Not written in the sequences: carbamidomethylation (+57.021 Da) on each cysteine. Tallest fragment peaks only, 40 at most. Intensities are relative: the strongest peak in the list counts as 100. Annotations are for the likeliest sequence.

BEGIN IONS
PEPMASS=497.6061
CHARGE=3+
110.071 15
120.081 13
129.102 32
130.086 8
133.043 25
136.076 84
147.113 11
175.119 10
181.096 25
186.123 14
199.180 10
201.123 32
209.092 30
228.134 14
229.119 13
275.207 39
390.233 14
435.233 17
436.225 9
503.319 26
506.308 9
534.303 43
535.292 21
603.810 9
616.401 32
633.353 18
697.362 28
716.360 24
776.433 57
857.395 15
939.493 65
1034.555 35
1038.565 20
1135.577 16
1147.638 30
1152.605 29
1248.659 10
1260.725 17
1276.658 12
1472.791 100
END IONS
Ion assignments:
| m/z | ion |
|---|---|
| 129.102 | y1-H2O |
| 130.086 | y1-NH3 |
| 133.043 | immonium C(cam) |
| 136.076 | immonium Y |
| 147.113 | y1 |
| 201.123 | internal-LD-CO |
| 209.092 | b2-NH3 |
| 228.134 | internal-LN |
| 229.119 | internal-LD |
| 275.207 | y2 |
| 390.233 | y3 |
| 435.233 | b4-H2O |
| 503.319 | y4 |
| 534.303 | b5-H2O |
| 535.292 | b5-NH3 |
| 616.401 | y5 |
| 633.353 | y10²⁺ |
| 697.362 | b6-H2O |
| 776.433 | y6 |
| 857.395 | b7-H2O |
| 939.493 | y7 |
| 1038.565 | y8 |
| 1135.577 | y9-NH3 |
| 1152.605 | y9 |
| 1248.659 | y10-NH3 |
Peptide matches:
1. QPLNVYCLLDKK [high]
Chemical formula: C67H111N17O19S | Matched intensity: 68% | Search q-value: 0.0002 | Measured neutral mass: 1489.796 Da | Stretches of unproven order: Q1-P2

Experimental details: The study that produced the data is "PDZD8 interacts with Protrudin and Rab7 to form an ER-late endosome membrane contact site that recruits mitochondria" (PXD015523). Organism(s): Homo sapiens. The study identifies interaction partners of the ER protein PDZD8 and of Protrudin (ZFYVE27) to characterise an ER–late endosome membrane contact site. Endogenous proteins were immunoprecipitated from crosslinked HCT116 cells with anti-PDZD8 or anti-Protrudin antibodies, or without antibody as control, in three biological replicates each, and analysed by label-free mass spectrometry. Sample conditions: strain: HCT116; material: cells; treatment: DSP crosslinking; extract: immunoprecipitation, on-bead tryptic digest. Digest: trypsin. The instrument in this experiment was Q Exactive Plus. Charge deconvolution was applied to those fragments whose charge was readable.